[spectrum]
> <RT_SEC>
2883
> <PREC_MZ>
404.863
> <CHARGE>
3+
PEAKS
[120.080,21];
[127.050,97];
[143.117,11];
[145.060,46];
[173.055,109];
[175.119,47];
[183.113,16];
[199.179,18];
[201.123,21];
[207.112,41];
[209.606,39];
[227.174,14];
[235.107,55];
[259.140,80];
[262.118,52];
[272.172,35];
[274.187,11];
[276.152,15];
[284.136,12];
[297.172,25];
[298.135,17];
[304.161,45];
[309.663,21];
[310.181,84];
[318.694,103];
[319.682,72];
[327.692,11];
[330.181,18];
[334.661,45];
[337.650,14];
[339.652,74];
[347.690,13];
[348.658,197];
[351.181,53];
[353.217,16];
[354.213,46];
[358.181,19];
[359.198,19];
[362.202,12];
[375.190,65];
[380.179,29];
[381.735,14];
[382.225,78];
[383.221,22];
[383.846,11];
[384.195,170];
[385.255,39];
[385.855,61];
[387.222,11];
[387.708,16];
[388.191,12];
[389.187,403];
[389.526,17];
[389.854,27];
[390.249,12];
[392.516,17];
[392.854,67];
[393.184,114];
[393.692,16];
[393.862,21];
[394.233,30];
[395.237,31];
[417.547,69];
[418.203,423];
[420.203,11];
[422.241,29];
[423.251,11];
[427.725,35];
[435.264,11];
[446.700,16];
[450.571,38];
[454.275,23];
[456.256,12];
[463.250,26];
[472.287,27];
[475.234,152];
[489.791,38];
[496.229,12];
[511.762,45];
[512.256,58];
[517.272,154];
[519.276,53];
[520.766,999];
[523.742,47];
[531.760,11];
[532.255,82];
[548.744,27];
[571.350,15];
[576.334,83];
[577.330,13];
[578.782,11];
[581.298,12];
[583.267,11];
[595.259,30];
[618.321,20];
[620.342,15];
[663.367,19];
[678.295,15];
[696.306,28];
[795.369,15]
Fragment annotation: {"175.119": "y1 +R", "304.161": "y2 +E", "418.203": "y3 +N", "209.606": "y3^2+", "517.272": "y4 +V", "259.140": "y4^2+", "618.321": "y5 +T", "309.663": "y5^2+", "359.198": "y6^2+ +V", "427.725": "y7^2+ +H", "520.766": "y8^2+ +W", "385.855": "y9^3+ +N(deam)", "173.055": "b2 +GN(deam)", "595.259": "b5 +WHV", "298.135": "b5^2+", "696.306": "b6 +T", "348.658": "b6^2+", "795.369": "b7 +V", "511.762": "y8-H2O^2+", "512.256": "y8-NH3^2+", "678.295": "b6-H2O", "339.652": "b6-H2O^2+", "389.187": "b7-H2O^2+", "446.700": "b8-NH3^2+", "145.060": "a2", "183.113": "int. VT-H2O", "201.123": "int. VT"}
Likeliest peptide: GN(deam)WHVTVNER (98%)
Modifications: deamidation on N2
Formula: C52H77N17O17
Bond coverage: 9 of 9
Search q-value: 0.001
Precursor neutral mass: 1211.567 Da

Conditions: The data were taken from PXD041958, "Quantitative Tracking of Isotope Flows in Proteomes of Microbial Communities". The sample was digested using trypsin. The spectra come from LTQ Orbitrap Velos, and fragmentation was by CID.